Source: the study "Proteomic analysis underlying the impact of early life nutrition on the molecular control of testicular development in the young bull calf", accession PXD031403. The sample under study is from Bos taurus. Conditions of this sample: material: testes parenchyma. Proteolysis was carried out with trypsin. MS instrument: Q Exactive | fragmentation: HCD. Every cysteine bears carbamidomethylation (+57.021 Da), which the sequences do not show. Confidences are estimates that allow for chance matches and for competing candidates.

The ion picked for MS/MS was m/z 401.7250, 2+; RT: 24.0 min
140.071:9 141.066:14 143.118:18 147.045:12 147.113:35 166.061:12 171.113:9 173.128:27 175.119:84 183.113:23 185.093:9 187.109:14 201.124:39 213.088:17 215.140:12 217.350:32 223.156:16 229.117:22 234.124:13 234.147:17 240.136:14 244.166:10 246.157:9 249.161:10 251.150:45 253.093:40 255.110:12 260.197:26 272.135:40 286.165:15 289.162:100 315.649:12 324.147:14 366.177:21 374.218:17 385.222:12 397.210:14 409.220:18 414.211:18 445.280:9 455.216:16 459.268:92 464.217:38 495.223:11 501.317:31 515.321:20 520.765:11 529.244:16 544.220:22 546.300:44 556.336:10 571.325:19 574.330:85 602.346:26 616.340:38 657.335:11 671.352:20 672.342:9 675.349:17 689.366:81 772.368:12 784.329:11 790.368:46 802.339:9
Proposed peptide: LDSLQAR
ID confidence: strong
Runners-up: none in contention
Theoretical neutral mass: 801.4345 Da
Precursor mass error: +1.2 ppm
Share of listed intensity explained: 23%
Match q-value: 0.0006
Source protein: Microtubule actin crosslinking factor 1 (MACF1, A0AAA9T0L5)
Protein's organism: Bos taurus
Order not fixed by the main ion series: S3-L4
Peaks accounted for: 574.330 y(5), 175.119 y(1), 689.366 y(6), 201.124 a(2), 229.117 b(2), 671.352 y(6)-H2O, 374.218 y(3), 672.342 y(6)-NH3, 246.157 y(2)